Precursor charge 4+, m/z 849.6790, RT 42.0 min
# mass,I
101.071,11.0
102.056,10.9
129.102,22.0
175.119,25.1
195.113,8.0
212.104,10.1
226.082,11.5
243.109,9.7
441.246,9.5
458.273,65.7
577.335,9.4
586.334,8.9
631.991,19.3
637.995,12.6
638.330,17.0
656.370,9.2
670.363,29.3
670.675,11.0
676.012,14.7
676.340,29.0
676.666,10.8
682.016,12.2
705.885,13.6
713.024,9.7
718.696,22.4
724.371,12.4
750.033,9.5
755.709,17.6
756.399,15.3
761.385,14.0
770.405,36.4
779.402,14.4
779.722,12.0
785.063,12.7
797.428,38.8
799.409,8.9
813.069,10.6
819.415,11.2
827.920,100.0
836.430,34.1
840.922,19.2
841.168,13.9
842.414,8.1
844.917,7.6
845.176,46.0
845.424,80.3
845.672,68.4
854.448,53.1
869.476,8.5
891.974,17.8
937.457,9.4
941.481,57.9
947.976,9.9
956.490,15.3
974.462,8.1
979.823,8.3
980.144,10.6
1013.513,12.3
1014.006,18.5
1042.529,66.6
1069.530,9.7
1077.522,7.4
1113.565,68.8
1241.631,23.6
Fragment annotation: 175.119 y1+ +R, 458.273 y4+ +PSV, 586.334 y5+ +Q, 797.428 y7+ +PN, 854.448 y8+ +G, 941.481 y9+ +S, 1042.529 y10+ +T, 1113.565 y11+ +A, 1241.631 y12+ +Q, 577.335 b12++, 799.409 b16++, 638.330 b18+++ +K(cm)E, 1014.006 b19++ +N, 676.340 b19+++, 937.457 b27+++, 980.144 b28+++ +Q, 441.246 y4-NH3+, 836.430 y8-H2O+, 947.976 b18-H2O++, 1069.530 b20-NH3++, 845.176 precursor-H2O++++, 845.424 precursor-NH3++++, 195.113 PP internal, 212.104 PN internal, 243.109 NQ internal, 101.071 imm Q, 102.056 imm E, 845.672 precursor-NH3++++ 13C
Proposed peptides:
* GPPRPRPAPAVGEAEDK(cm)ENQQATSGPNQPSVR (unlikely)

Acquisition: The study covers Escherichia coli and Homo sapiens. Protein cleavage by trypsin. These are HCD spectra.